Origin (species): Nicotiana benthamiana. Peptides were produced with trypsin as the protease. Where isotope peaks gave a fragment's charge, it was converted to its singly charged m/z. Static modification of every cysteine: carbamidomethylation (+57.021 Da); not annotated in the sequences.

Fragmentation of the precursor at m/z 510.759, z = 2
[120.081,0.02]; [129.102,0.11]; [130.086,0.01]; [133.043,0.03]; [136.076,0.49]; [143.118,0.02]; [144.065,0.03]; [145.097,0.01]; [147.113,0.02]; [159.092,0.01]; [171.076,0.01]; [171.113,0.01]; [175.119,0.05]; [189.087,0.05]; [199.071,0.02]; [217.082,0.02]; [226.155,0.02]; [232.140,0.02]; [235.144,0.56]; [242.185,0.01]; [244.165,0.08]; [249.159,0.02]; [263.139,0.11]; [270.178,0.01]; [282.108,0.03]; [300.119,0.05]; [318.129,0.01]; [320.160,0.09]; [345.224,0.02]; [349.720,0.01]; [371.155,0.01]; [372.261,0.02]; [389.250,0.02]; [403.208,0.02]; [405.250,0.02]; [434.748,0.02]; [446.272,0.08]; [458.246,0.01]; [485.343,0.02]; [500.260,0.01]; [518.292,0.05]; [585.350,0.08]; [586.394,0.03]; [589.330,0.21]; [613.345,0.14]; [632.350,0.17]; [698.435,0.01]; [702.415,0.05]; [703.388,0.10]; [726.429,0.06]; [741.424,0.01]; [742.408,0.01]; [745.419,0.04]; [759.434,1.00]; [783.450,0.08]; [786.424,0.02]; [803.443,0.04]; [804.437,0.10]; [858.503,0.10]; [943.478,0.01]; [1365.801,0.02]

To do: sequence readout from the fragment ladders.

Converting the precursor at m/z 510.759 (2+) to neutral mass gives 1019.503 Da.

The y-ion series, read from the C-terminus, with a start of 19.018 (water plus a proton):
y1 175.119: +156.101 = R
y2 232.140: +57.021 = G
y3 345.224: +113.084 = L/I
y4 446.272: +101.048 = T
y5 632.350: +186.078 = W
y6 703.388: +71.038 = A
y7 804.437: +101.049 = T
What is left from the last y ion to MH+: 216.07 = a gap that could be D + T, or E + S

b series | from N-terminus | start H+ (1.007):
b2 217.082: +216.075 = a gap that could be D + T, or E + S
b3 318.129: +101.047 = T

Result: {216.075}TAWTLGR, incomplete where a mass is shown. Any L could be I.

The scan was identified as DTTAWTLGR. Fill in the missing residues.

216.075 Da is DT, whose residues add up to 216.075.
The whole peptide comes to 1019.504 Da, against 1019.503 measured.

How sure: 99%
Marked peaks: 159.092 = immonium W; 175.119 = y1; 189.087 = a2; 199.071 = b2-H2O; 217.082 = b2; 232.140 = y2; 300.119 = b3-H2O; 318.129 = b3; 345.224 = y3; 371.155 = b4-H2O; 446.272 = y4; 632.350 = y5; 703.388 = y6; 786.424 = y7-H2O; 804.437 = y7